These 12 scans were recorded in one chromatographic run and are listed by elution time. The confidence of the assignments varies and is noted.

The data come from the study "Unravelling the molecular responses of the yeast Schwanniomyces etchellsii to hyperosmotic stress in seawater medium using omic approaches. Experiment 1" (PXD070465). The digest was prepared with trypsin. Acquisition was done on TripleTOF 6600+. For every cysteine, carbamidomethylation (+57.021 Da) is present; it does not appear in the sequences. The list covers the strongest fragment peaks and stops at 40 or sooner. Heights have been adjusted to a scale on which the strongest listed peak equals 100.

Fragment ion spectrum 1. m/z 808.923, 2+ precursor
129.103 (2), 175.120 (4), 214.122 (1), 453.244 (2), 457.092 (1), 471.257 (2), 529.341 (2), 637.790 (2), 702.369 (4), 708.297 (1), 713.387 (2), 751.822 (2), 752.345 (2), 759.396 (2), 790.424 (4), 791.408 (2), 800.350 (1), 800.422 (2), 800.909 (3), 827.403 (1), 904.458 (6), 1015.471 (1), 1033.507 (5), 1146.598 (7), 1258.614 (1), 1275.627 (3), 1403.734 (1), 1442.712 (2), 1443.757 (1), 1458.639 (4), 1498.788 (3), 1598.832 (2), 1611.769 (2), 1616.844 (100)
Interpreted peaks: 175.120: y1 +R, 790.424: y6, 904.458: y7 +N, 1033.507: y8 +E, 1146.598: y9 +L, 1275.627: y10 +E, 1403.734: y11 +K, 702.369: y11^2, 759.396: y12^2 +N, 214.122: b2 +VN, 471.257: b4 +KE, 713.387: b6 +LE, 1442.712: b12, 1258.614: y10-NH3, 453.244: b4-H2O, 800.422: parent-NH3^2, 1616.844: parent
Possible identities: {"VNKELENPKFQDR": "99%"}
Precursor neutral mass: 1615.831 Da

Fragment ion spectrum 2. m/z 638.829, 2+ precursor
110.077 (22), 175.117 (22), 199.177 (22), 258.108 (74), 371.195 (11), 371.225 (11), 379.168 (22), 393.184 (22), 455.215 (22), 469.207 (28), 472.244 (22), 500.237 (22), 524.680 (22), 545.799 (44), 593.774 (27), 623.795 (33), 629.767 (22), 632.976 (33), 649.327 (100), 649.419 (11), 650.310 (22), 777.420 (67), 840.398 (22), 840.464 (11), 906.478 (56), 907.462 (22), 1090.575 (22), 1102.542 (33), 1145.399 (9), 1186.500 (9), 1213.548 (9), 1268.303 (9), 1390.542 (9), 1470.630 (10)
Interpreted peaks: 175.117: y1 +R, 649.327: y5, 777.420: y6 +K, 906.478: y7 +E, 1090.575: y9 +AL, 545.799: y9^2, 258.108: b3 +GEA, 371.195: b4 +L, 500.237: b5 +E, 840.398: b8 +KPD, 1102.542: b10 +YV, 371.225: int. LEK
Possible identities: {"GEALEKPDYVR": "99%"}
Precursor neutral mass: 1275.643 Da

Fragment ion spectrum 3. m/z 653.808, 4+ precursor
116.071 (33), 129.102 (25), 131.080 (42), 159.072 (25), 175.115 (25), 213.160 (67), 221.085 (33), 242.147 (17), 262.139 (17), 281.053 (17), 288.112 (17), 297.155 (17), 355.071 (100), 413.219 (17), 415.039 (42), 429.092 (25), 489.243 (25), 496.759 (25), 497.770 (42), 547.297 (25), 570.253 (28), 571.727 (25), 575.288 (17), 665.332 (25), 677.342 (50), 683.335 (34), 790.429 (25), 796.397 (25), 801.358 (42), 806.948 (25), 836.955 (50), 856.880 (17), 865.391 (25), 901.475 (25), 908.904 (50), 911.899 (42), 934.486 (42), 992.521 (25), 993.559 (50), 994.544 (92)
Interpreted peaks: 677.342: y6, 790.429: y7 +L, 801.358: y14^2, 865.391: y15^2 +Q, 908.904: y16^2 +S, 570.253: b5, 683.335: b6 +I, 911.899: b16^2, 129.102: y1-H2O, 901.475: y8-NH3, 856.880: y15-NH3^2, 665.332: b6-H2O
Possible identities: {"TTHTEILSQSDDHDNQLNEVTSK": "90%"}
Precursor neutral mass: 2611.203 Da

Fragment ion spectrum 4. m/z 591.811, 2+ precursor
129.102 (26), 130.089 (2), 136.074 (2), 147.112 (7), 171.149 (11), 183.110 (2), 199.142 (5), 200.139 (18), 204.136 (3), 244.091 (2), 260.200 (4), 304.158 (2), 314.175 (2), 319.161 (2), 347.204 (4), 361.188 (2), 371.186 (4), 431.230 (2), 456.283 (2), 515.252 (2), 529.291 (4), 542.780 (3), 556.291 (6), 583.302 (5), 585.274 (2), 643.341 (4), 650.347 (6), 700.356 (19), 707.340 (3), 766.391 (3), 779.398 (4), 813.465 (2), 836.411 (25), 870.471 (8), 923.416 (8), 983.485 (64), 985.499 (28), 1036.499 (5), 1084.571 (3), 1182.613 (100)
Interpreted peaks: 147.112: y1 +K, 260.200: y2 +L, 650.347: y5 +FNE, 779.398: y6 +E, 836.411: y7 +G, 983.485: y8 +F, 556.291: y9^2 +K, 200.139: b2 +AK, 347.204: b3 +F, 923.416: b8, 1036.499: b9 +L, 129.102: y1-H2O, 130.089: y1-NH3, 183.110: b2-NH3, 515.252: b5-H2O, 583.302: parent-NH3^2, 1182.613: parent
Possible identities: {"AKFGEFNELK": "99%"}
Precursor neutral mass: 1181.607 Da
Likely co-fragmented peptide: VVDGLGNPIDGK [z=2] - 199.142: b2, 204.136: y2, 319.161: y3, 643.341: y6, 700.356: y7, 870.471: y9

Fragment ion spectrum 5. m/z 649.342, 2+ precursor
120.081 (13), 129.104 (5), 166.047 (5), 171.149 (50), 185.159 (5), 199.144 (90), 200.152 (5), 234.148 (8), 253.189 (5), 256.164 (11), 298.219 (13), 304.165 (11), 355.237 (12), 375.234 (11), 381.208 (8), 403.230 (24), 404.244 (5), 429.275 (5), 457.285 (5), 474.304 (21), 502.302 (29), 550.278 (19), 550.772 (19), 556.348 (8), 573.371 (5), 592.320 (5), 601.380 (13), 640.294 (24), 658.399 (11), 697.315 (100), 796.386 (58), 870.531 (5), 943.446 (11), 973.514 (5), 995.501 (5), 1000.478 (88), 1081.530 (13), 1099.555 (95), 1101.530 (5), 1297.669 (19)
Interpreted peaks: 234.148: y2 +SK, 381.208: y3 +F, 640.294: y6 +GSD, 697.315: y7 +G, 796.386: y8 +V, 943.446: y9 +F, 1000.478: y10 +G, 1099.555: y11 +V, 550.278: y11^2, 199.144: b2 +VV, 355.237: b4 +VG, 502.302: b5 +F, 601.380: b6 +V, 658.399: b7 +G, 129.104: y1-H2O, 1081.530: y11-H2O, 171.149: a2, 304.165: int. VGF, 120.081: imm(F)
Possible identities: {"VVVGFVGGSDFSK": "99%"}
Precursor neutral mass: 1296.669 Da

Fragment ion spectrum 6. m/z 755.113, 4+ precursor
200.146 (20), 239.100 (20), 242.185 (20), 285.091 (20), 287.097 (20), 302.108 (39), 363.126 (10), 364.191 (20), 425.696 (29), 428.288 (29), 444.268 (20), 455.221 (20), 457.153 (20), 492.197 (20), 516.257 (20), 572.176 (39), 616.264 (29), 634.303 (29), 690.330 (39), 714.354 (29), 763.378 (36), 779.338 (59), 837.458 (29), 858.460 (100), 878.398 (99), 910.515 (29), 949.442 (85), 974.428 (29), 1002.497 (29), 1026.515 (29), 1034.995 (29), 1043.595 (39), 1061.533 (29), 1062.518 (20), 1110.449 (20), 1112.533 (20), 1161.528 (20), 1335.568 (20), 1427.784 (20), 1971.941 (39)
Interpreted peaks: 858.460: y8, 1971.941: y18, 1034.995: y19^2 +P, 690.330: y19^3, 616.264: b5, 779.338: b6 +Y, 878.398: b7 +V, 949.442: b8 +A, 1161.528: b10 +PD, 242.185: y2-H2O, 1061.533: y20-H2O^2
Possible identities: {"ADWDKYVAPDEDDAPEKITPLSEGDIK": "90%"}
Precursor neutral mass: 3016.423 Da

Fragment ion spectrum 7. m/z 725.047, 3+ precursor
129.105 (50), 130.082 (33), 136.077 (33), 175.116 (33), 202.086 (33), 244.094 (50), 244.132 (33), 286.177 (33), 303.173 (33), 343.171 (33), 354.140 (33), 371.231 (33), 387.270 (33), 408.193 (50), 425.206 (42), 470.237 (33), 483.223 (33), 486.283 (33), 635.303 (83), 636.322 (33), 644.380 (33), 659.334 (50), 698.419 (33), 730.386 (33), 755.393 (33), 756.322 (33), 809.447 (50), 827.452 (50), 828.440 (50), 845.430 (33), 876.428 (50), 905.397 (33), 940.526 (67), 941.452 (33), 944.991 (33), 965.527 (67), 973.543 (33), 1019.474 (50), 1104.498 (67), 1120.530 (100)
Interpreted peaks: 175.116: y1 +R, 635.303: y5, 1019.474: y10, 1120.530: y11 +T, 730.386: y14^2 +LLL, 470.237: b4, 827.452: b7 +PFL, 940.526: b8 +L, 354.140: b3-NH3, 809.447: b7-H2O, 343.171: a3
Possible identities: {"QNQVPFLLLTNGGGVTETER": "90%"}
Precursor neutral mass: 2172.119 Da

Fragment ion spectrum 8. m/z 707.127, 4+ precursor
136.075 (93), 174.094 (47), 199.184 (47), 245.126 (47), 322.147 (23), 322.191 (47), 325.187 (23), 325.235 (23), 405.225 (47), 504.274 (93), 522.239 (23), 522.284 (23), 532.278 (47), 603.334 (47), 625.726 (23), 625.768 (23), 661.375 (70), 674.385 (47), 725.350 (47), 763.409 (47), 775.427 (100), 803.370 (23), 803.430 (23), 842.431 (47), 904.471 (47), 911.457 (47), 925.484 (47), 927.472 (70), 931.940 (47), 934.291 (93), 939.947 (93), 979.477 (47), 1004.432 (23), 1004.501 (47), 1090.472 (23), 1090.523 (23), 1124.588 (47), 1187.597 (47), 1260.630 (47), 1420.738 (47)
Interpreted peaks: 504.274: y5, 603.334: y6 +V, 674.385: y7 +A, 775.427: y8 +T, 532.278: b5
Possible identities: {"IGDFVLTQPMVLGHESAGVVTAVGSNVK": "60%"}
Precursor neutral mass: 2824.479 Da

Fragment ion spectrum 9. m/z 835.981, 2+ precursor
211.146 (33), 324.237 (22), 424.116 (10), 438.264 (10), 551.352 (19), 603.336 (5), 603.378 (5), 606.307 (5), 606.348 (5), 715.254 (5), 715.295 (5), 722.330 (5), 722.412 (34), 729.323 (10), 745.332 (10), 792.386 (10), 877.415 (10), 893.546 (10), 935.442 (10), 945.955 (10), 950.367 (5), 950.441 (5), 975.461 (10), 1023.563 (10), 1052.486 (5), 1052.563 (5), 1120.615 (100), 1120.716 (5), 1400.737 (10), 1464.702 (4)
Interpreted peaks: 722.412: y6, 1023.563: y9 +GLM, 1120.615: y10 +P, 438.264: b4, 551.352: b5 +I, 211.146: int. IP
Possible identities: {"NIPLIPGLMPITTYK": "90%"}
Precursor neutral mass: 1669.947 Da

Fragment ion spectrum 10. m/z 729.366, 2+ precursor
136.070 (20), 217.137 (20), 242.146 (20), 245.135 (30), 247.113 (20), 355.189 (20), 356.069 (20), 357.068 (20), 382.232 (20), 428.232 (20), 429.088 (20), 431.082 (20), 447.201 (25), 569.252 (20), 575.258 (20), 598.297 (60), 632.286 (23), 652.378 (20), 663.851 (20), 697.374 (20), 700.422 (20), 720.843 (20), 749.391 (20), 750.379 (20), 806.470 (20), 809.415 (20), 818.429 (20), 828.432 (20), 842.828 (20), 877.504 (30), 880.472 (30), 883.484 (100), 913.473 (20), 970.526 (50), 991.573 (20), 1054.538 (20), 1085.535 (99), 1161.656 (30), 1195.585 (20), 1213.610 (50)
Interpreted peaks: 883.484: y7, 970.526: y8 +S, 1085.535: y9 +D, 1213.610: y10 +Q, 663.851: y11^2 +L, 245.135: b2 +ML, 575.258: b5 +QDS, 1195.585: y10-H2O, 598.297: y10-H2O^2, 355.189: b3-H2O, 217.137: a2, 720.843: parent-NH3^2
Possible identities: {"MLQDSPFGFIFR": "90%"}
Precursor neutral mass: 1456.717 Da

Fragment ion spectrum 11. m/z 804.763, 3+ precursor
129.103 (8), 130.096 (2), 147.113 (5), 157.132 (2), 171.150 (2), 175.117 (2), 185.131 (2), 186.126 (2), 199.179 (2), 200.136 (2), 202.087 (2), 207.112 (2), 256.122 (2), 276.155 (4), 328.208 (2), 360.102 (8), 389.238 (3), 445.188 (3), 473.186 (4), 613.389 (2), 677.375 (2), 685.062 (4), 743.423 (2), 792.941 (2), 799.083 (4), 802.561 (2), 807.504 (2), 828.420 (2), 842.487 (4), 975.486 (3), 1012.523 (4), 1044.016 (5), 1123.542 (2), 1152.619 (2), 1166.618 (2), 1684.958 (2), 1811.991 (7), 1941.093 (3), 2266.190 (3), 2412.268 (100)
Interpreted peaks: 147.113: y1 +K, 276.155: y2 +E, 389.238: y3 +L, 792.941: y13^2, 842.487: y14^2 +V, 1811.991: y15 +Q, 685.062: y17^3 +LK, 360.102: b3 +[Acetyl]-SDD, 473.186: b4 +L, 828.420: b7 +KQV, 1012.523: b17^2, 2266.190: b19 +LE, 129.103: y1-H2O, 677.375: y11-H2O^2, 799.083: parent-NH3^3, 2412.268: parent
Possible identities: {"[Acetyl]-SDDLKQVVNQLQDRITQLEK": "90%"}
Precursor neutral mass: 2411.267 Da

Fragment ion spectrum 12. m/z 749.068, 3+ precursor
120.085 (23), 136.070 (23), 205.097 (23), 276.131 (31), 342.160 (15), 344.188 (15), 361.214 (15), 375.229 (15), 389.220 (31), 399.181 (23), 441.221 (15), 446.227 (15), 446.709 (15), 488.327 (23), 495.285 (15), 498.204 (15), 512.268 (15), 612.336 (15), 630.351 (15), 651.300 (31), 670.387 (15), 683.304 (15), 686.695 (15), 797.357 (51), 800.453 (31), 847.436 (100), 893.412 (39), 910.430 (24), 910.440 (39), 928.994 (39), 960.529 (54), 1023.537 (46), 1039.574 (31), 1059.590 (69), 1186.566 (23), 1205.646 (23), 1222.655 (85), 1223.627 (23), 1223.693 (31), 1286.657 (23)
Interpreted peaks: 375.229: y3 +SLR, 488.327: y4 +I, 847.436: y7 +NNM, 960.529: y8 +L, 1059.590: y9 +V, 1222.655: y10 +Y, 683.304: b7, 797.357: b8 +N, 910.440: b9 +L, 1023.537: b10 +L, 1186.566: b11 +Y, 1205.646: y10-NH3, 498.204: b5-NH3, 893.412: b9-NH3
Possible identities: {"QSANNPANLLYVLNNMISLR": "90%"}
Precursor neutral mass: 2244.182 Da